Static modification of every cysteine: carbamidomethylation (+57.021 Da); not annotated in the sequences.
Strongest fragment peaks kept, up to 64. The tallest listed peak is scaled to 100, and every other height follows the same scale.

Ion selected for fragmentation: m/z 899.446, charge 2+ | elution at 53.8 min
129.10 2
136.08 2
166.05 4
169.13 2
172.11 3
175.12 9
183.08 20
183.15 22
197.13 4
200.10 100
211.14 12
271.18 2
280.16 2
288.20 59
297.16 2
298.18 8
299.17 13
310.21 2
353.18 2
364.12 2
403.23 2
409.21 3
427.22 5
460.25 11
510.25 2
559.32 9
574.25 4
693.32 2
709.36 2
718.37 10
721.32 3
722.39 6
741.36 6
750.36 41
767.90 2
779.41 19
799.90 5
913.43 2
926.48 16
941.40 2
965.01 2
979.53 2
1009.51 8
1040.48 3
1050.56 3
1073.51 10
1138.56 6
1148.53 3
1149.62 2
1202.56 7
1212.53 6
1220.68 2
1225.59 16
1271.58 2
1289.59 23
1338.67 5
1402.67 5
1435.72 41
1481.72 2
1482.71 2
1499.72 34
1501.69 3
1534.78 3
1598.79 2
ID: AQVPLSEM(ox)FGYVGDLR - confident
Mods: oxidation on M8
Molecular formula: C80H124N20O25S
Calculated mass: 1796.8767 Da
Matched intensity: 93%
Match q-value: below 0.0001
Protein: Elongation factor G (fusA, Q0RRS4)
Location: 649-664
Protein's organism: Frankia alni
Observed mass: 1796.877 Da
Order not fixed by the main ion series: A1-Q2
Fragment annotation:
136.08 → imm Y
169.13 → internal VP-CO
172.11 → a(2)
175.12 → y(1)
183.08 → b(2)-NH3
183.15 → internal PL-CO
197.13 → internal VP
200.10 → b(2)
211.14 → internal PL
271.18 → a(3)
280.16 → internal PLS-H2O
288.20 → y(2)
298.18 → internal PLS
299.17 → b(3)
310.21 → internal VPL
364.12 → internal SEM(ox)
403.23 → y(3)
427.22 → internal PLSE
460.25 → y(4)
559.32 → y(5)
574.25 → internal PLSEM(ox)
693.32 → y(12)-NH3^2
718.37 → y(13)-CH4SO^2
721.32 → internal PLSEM(ox)F
722.39 → y(6)
741.36 → y(13)-H2O^2
750.36 → y(13)^2
767.90 → y(14)-CH4SO^2
779.41 → y(7)
799.90 → y(14)^2
926.48 → y(8)
1009.51 → y(9)-CH4SO
1073.51 → y(9)
1138.56 → y(10)-CH4SO
1202.56 → y(10)
1225.59 → y(11)-CH4SO
1271.58 → y(11)-H2O
1289.59 → y(11)
1338.67 → y(12)-CH4SO
1402.67 → y(12)
1435.72 → y(13)-CH4SO
1481.72 → y(13)-H2O
1482.71 → y(13)-NH3
1499.72 → y(13)
1534.78 → y(14)-CH4SO
1598.79 → y(14)

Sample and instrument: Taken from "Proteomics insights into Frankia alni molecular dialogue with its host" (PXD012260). The material is from Frankia alni ACN14a. Proteolytic enzyme: trypsin. Acquisition instrument: Q Exactive.